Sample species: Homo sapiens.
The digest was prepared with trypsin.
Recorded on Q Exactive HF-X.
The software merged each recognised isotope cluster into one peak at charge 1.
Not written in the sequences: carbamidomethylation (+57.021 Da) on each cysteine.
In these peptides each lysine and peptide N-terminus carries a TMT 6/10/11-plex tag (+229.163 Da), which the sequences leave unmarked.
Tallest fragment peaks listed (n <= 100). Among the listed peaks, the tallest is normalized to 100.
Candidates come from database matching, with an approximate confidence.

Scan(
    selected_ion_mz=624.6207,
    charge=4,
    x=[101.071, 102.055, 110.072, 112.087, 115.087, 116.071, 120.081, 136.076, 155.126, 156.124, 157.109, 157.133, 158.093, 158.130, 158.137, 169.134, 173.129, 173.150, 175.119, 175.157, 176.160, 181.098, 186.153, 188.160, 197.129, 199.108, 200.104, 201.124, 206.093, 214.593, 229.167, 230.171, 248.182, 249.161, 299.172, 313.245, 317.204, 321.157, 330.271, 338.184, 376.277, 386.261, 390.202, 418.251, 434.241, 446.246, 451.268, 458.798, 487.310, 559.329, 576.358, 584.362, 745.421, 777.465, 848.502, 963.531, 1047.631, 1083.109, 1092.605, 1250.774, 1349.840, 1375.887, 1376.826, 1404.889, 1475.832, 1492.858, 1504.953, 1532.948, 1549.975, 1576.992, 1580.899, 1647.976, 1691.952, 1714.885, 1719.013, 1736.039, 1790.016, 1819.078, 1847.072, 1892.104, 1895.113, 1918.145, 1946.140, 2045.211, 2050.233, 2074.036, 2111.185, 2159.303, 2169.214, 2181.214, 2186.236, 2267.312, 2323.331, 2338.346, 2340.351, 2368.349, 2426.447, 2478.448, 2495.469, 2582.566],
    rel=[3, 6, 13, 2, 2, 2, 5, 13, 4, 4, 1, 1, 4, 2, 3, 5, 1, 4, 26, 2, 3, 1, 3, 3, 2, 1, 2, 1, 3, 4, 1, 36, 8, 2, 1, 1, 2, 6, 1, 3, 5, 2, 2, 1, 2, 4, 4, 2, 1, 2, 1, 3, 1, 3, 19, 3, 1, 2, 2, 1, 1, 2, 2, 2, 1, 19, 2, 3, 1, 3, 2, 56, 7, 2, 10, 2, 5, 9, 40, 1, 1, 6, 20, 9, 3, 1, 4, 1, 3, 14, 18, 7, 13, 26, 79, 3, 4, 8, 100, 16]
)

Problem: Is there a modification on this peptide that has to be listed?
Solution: No, none to report.

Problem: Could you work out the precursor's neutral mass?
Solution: That works out to 2494.454 Da: (m/z − 1.00728) × 4.

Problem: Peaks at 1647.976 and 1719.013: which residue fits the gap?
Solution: Gap of 71.037 observed, consistent with residue mass 71.037 for alanine (A).

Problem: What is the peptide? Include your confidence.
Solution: SELKMKQDAQVVLYR
Est. probability: 0.99

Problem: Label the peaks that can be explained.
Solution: 101.071 Imm-Q, 102.055 Imm-E, 112.087 Imm-R-NH3, 136.076 Imm-Y, 157.109 y1-H2O, 158.093 y1-NH3, 175.119 y1, 230.171 whole tag, 299.172 internal-AQV, 317.204 b1, 321.157 y2-NH3, 338.184 y2, 418.251 a2, 434.241 y3-NH3, 446.246 b2, 451.268 y3, 458.798 b4(2+), 559.329 b3, 777.465 y6, 848.502 y7, 963.531 y8, 1047.631 b5, 1404.889 b6, 1504.953 a7, 1532.948 b7, 1647.976 b8, 1719.013 b9, 1819.078 a10, 1847.072 b10, 1918.145 a11, 1946.140 b11, 2045.211 b12, 2050.233 y13, 2495.469 precursor

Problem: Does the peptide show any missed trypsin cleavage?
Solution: 2 left uncut: after K4 and K6.

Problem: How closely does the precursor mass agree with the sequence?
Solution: The error is -0.5 ppm relative to the theoretical m/z of 624.6210.

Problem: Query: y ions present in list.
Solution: y1, y2, y3, y6, y7, y8 and y13.

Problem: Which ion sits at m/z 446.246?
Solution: The identity of the m/z 446.246 peak is b2: the first 2 residues (SE), charge 1+.